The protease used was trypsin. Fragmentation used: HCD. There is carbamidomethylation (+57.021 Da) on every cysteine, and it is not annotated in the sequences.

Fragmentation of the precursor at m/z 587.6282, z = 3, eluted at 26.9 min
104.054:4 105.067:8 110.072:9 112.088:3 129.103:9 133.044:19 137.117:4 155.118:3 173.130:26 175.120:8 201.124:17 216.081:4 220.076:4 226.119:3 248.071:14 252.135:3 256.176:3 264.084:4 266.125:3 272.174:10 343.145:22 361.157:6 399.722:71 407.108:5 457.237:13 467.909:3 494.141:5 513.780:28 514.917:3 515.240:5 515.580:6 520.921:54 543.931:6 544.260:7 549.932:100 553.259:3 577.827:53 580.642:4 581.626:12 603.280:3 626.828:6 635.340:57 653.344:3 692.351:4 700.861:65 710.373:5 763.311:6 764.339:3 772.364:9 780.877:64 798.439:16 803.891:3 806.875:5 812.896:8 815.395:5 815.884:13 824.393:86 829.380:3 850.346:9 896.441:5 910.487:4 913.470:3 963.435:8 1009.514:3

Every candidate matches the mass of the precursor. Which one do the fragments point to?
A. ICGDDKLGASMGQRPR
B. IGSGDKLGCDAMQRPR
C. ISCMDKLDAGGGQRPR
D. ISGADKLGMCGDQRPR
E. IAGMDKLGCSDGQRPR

C, sequence ISCMDKLDAGGGQRPR.

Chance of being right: 99%
Peak identities: 104.054: M immonium, 112.088: R-NH3 immonium, 133.044: C(cam) immonium, 173.130: a2, 175.120: y1, 201.124: b2, 220.076: int(SC-CO), 248.071: int(SC), 272.174: y2, 343.145: b3-H2O, 361.157: b3, 399.722: y8++, 407.108: int(CMD), 457.237: y9++, 494.141: int(SCMD), 513.780: y10++, 520.921: y14+++, 549.932: y15+++, 577.827: y11++, 581.626: precursor-H2O+++, 626.828: y12-NH3++, 635.340: y12++, 692.351: y13-NH3++, 700.861: y13++, 710.373: y7-NH3, 772.364: y14-NH3++, 780.877: y14++, 798.439: y8, 815.395: y15-H2O++, 815.884: y15-NH3++, 824.393: y15++, 896.441: y9-NH3, 913.470: y9, 963.435: b8